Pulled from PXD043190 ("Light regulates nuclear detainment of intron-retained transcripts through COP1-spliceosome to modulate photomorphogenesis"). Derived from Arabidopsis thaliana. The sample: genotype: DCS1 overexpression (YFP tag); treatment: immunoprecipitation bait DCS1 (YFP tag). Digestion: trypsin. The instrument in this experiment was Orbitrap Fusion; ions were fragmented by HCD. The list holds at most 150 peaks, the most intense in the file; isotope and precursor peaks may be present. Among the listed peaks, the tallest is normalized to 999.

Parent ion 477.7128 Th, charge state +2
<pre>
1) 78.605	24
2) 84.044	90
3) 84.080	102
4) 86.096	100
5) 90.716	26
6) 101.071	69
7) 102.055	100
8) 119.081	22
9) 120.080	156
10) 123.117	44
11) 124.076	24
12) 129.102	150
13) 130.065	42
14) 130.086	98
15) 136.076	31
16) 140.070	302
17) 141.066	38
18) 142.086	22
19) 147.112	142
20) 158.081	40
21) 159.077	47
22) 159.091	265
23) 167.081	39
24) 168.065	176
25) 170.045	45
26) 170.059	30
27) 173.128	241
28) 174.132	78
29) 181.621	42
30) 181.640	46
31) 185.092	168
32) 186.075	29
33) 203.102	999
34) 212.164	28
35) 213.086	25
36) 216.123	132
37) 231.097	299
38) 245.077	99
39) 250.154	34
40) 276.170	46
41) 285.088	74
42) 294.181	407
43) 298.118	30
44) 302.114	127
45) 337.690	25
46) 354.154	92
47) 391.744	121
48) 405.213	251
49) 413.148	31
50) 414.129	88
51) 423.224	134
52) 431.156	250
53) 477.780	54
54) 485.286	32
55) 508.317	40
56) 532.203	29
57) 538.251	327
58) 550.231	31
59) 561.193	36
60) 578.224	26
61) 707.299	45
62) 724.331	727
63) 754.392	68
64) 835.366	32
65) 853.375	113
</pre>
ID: TEWDEFK
Certainty: very high
Precursor mass error: -2.1 ppm; Explained intensity: 67%; Peptide ends: one end was not made by the enzyme
Labelled peaks: 203.102 a2, 724.331 y5, 294.181 y2, 538.251 y4, 231.097 b2, 159.091 imm. W, 405.213 y3-H2O, 431.156 internal EWD, 120.080 imm. F, 129.102 y1-H2O, 147.112 y1, 423.224 y3, 302.114 internal WD, 853.375 y6, 84.080 imm. K-NH3, 102.055 imm. E, 245.077 internal DE, 130.086 y1-NH3, 354.154 y5-NH3++, 84.044 imm. E-H2O, 276.170 y2-H2O, 707.299 y5-NH3, 835.366 y6-H2O, 413.148 internal EWD-H2O, 532.203 b4, 578.224 internal WDEF, 213.086 b2-H2O